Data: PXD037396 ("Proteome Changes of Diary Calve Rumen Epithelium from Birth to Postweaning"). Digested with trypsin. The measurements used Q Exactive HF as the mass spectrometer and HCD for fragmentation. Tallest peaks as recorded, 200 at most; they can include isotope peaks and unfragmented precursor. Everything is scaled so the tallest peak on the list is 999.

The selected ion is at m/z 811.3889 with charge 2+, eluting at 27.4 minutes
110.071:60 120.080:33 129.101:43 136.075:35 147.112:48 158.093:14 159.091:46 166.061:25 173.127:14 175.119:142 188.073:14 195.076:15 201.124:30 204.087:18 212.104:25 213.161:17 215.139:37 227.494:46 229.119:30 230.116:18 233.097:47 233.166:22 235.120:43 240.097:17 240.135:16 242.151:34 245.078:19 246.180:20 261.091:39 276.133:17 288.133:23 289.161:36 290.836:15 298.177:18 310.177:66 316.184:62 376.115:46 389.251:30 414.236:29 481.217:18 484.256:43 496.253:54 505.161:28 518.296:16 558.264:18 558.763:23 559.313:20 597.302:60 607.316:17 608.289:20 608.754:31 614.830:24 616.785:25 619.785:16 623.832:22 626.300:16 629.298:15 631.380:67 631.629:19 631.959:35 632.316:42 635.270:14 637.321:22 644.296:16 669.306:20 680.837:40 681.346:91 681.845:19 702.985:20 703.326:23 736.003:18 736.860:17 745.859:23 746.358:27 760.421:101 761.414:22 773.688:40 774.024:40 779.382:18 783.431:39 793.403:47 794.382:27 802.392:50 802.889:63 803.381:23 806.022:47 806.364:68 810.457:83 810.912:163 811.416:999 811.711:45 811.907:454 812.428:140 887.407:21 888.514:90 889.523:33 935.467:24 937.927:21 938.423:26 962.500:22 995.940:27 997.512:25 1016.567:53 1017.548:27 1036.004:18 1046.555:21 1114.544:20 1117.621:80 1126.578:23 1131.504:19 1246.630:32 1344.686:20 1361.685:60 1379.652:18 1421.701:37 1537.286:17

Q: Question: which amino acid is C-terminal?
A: R, that is, arginine.

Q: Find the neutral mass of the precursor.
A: Take the m/z, subtract 1.00728, multiply what remains by 2, and you get 1620.763 Da.

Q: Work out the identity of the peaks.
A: y1 at 175.119; y3 at 389.251; y4 at 518.296; y5 at 631.380; y6 at 760.421; y7 at 888.514; y8 at 1016.567; y9 at 1117.621; y9^2 at 559.313; y10^2 at 623.832; y11 at 1361.685; y11^2 at 681.346; y12^2 at 745.859; b2 at 261.091; b3 at 376.115; b4 at 505.161; y1-NH3 at 158.093; y10-H2O^2 at 614.830; y11-NH3 at 1344.686; y12-H2O^2 at 736.860; b10-NH3^2 at 608.754; a2 at 233.097; parent-H2O^2 at 802.392; parent-NH3^2 at 802.889; y11^2 M+1 at 681.845; y12^2 M+1 at 746.358; y7 M+1 at 889.523

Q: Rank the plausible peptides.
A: MEDETQKELETLR, probability 0.99

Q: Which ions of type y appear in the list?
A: y1, y3, y4, y5, y6, y7, y8, y9, y10, y11 and y12.

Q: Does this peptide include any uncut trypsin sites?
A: 1, located after K7.

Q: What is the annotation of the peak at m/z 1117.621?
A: m/z 1117.621 is y9: the last 9 residues (TQKELETLR), charge 1+.